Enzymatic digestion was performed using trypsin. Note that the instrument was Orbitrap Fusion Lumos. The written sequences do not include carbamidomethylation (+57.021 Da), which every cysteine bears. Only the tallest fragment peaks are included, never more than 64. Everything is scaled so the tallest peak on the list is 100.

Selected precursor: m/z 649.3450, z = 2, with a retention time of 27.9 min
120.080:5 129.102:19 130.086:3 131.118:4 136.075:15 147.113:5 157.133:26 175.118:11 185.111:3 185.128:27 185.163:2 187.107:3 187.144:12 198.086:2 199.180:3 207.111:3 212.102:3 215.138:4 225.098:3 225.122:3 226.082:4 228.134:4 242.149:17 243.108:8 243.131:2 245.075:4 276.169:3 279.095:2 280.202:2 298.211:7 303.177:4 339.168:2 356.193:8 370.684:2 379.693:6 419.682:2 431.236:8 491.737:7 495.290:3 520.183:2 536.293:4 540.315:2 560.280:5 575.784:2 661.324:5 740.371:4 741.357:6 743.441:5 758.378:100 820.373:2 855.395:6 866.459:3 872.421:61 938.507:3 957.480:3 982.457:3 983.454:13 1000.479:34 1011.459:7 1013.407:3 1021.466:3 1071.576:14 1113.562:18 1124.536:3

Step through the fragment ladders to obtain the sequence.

The precursor is at m/z 649.3450, its charge is 2+, and its neutral mass is 1296.675 Da.

y series | from C-terminus | start H2O + H+ (19.018):
y1 175.118: +156.100 = R
y2 303.177: +128.059 = Q
y3 431.236: +128.059 = Q
y4 560.280: +129.044 = E
y5 661.324: +101.044 = T
y6 758.378: +97.054 = P
y7 872.421: +114.043 = N
y8 1000.479: +128.058 = Q
y9 1113.562: +113.083 = L/I
Interval from the last y ion to the full peptide (MH+): 184.12 = perhaps A + L/I (order unknown)

b series, N-terminal end first, starting from the mass of a proton (1.007):
b2 185.128: +184.121 = perhaps A + L/I (order unknown)
b3 298.211: +113.083 = L/I
b5 540.315: +242.104 = perhaps N + Q (order unknown)

Result: (184.121 Da)LQNPTEQQR, incomplete where a mass is shown. L is written for L/I.

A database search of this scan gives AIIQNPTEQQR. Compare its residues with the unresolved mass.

AI accounts for the 184.121 gap (calc. 184.121).
The peptide's calculated mass is 1296.679 Da.

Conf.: very strong
Annotated peaks: y6 758.378, y7 872.421, y8 1000.479, b2 185.128, a2 157.133, y9 1113.562, IQ internal 242.149, y8-NH3 983.454, y1 175.118, QN internal 243.108, y3 431.236, IQN internal 356.193, y8-H2O^2 491.737, b3 298.211, y6^2 379.693, y7-NH3 855.395, y6-NH3 741.357, y4 560.280, y5 661.324, y6-H2O 740.371, y2 303.177, NP internal 212.102, b3-H2O 280.202, y6-H2O^2 370.684, b5 540.315